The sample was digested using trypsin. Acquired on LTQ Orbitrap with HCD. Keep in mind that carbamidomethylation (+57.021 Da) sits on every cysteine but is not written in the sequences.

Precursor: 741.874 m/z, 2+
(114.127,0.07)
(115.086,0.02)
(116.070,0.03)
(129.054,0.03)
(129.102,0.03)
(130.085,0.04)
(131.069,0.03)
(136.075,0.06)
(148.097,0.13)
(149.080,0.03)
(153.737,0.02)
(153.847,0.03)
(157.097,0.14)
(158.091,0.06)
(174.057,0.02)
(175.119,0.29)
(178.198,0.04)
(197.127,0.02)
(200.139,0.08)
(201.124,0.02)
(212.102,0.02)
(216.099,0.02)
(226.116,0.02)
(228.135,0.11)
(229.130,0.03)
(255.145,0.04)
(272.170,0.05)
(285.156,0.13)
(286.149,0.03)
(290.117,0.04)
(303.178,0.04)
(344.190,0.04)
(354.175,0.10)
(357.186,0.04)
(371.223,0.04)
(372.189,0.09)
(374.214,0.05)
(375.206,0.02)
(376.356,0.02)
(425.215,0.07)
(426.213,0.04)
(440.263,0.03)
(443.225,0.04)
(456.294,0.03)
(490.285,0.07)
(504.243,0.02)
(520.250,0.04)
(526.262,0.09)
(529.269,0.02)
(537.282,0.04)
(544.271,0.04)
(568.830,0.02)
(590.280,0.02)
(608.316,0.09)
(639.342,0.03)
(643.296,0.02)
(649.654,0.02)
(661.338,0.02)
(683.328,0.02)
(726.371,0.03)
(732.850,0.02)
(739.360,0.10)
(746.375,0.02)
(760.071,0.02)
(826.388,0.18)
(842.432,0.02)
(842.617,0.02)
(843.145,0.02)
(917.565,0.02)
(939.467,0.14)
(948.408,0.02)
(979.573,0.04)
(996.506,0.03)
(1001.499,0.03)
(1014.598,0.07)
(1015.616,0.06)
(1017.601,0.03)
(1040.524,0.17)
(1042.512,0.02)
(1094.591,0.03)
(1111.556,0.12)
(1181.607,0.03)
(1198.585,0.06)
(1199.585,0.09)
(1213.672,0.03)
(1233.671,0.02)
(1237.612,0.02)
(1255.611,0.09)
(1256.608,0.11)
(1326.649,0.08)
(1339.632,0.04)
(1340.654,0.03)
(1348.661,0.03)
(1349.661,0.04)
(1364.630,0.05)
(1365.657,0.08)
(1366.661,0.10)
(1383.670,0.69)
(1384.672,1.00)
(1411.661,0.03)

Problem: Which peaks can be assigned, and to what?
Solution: 129.102 is a(2)+, 136.075 is Y immonium, 157.097 is b(2)+, 158.091 is y(1)-NH3+, 175.119 is y(1)+, 200.139 is a(3)+, 201.124 is internal LS, 216.099 is internal AGS, 228.135 is b(3)+, 229.130 is y(2)-NH3+, 285.156 is b(4)+, 286.149 is y(3)-NH3+, 290.117 is internal SMA, 303.178 is y(3)+, 354.175 is b(5)-H2O+, 357.186 is y(4)-NH3+, 372.189 is b(5)+, 374.214 is y(4)+, 425.215 is b(6)-H2O+, 443.225 is b(6)+, 520.250 is y(5)-NH3+, 526.262 is b(7)-H2O+, 537.282 is y(5)+, 544.271 is b(7)+, 608.316 is y(6)+, 639.342 is b(8)-H2O+, 683.328 is y(15)-H2O++, 726.371 is b(9)-H2O+, 739.360 is y(7)+, 826.388 is y(8)+, 939.467 is y(9)+, 1040.524 is y(10)+, 1111.556 is y(11)+, 1198.585 is y(12)+, 1199.585 is y(12)+ isotope, 1255.611 is y(13)+, 1256.608 is y(13)+ isotope, 1326.649 is y(14)+, 1365.657 is y(15)-H2O+, 1366.661 is y(15)-H2O+ isotope, 1383.670 is y(15)+, 1384.672 is y(15)+ isotope

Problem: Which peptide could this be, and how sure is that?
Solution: [+28.0313]-AGAGSATLSMAYAGAR (confidence 90%)

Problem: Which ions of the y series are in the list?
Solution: y1, y3, y4, y5, y6, y7, y8, y9, y10, y11, y12, y13, y14 and y15.